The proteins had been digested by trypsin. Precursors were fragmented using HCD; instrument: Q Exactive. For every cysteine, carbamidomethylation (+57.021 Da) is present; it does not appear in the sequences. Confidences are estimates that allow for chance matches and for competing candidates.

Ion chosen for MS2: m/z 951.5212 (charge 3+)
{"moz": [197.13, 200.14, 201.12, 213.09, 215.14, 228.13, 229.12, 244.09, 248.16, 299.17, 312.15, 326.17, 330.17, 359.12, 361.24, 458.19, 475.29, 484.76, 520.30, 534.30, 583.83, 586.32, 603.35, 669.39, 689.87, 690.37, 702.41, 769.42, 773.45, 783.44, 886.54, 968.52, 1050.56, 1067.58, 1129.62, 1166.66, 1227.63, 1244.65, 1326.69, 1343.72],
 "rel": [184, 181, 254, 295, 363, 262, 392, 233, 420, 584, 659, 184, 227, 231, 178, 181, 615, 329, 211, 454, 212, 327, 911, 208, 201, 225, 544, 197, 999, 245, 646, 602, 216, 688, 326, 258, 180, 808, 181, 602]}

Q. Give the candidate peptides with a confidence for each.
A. {"NAIKELNGAGVVETLVDNEIAVQNLTK": "99%"}

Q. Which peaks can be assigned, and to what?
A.
mz,ion
773.45,y7
603.35,y5
1244.65,y11
1067.58,b11
312.15,int VET-18
886.54,y8
475.29,y4
1343.72,y12
968.52,b10
299.17,b3
702.41,y6
534.30,b11(2+)
248.16,y2
229.12,int VE
215.14,int TL
484.76,b10(2+)
586.32,y5-17
1129.62,y10
228.13,int LN
1166.66,b12
201.12,int VE-28
783.44,b7
244.09,int NE
359.12,int DNE
330.17,int VET
690.37,b14-18(2+)+i
1050.56,b11-17
583.83,b12(2+)
669.39,b6
689.87,b14-18(2+)
197.13,int TL-18
1326.69,y12-17
200.14,int LN-28
458.19,int VDNE
1227.63,y11-17
361.24,y3

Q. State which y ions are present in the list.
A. y2, y3, y4, y5, y6, y7, y8, y10, y11 and y12.

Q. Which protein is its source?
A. Selenium metabolism protein YedF (yedF, C7GB18), residues 37 to 63.

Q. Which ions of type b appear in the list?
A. b3, b6, b7, b10, b11 and b12.

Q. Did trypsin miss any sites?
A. 1 missed, following K4.